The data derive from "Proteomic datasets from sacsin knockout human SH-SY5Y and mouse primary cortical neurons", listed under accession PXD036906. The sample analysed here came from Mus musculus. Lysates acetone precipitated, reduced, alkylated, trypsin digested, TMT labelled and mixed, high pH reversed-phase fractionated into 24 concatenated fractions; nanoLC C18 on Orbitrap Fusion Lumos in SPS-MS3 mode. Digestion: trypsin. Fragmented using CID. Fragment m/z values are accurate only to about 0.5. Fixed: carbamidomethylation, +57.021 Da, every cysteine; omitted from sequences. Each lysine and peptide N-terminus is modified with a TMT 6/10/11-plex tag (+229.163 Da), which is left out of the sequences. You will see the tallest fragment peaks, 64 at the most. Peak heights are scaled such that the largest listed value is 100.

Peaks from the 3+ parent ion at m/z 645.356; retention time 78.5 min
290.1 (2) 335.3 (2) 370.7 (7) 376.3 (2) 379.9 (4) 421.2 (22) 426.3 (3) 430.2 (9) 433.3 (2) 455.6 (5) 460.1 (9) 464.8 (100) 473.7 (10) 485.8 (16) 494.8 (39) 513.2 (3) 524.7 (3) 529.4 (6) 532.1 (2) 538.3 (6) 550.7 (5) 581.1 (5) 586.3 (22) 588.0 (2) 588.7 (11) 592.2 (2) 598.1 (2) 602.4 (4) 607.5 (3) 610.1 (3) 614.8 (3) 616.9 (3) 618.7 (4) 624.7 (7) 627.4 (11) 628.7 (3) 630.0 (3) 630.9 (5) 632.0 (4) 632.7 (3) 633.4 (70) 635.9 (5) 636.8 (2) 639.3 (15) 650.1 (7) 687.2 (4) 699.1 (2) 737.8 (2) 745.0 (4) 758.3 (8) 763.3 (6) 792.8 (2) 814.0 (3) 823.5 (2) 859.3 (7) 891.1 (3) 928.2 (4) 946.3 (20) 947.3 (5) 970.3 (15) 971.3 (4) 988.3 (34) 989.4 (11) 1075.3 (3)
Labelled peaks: y2 +DR (290.1); y4 +GL (460.1); y5 +W(+3.99) (650.1); y6 +L (763.3); y9 +PGA (988.3); y9^2+ (494.8); y10 +S (1075.3); y10^2+ (538.3); y11^2+ +T (588.7); b6 (758.3); b7 +T (859.3); b7^2+ (430.2); b8 +S (946.3); b8^2+ (473.7); b10^2+ +PG (550.7); b13^2+ +ALW(+3.99) (737.8); y9-H2O (970.3); y9-H2O^2+ (485.8); b8-H2O^2+ (464.8); b4 or b11^2+ (586.3); prec-H2O^3+ (639.3); b8 isotope (947.3); y9-H2O isotope (971.3); y9 isotope (989.4)
First choice: AATITATSPGALW(+3.99)GLDR - fairly high
PTMs: oxidation to kynurenine on W13
Chemical formula: C82[13C]4H141N22[15N]O27
Calculated monoisotopic mass: 1933.0472 Da
Matched intensity: 61%
Cleavages seen: 8 of 16
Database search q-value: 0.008
From protein: cAMP-dependent protein kinase type II-beta regulatory subunit (Prkar2b, P31324)
Residues: 231-247
Organism: Mus musculus
Measured neutral mass: 1933.046 Da
Residues whose order the peaks leave open: A1-A6, P9-G10, G14-L15, D16-R17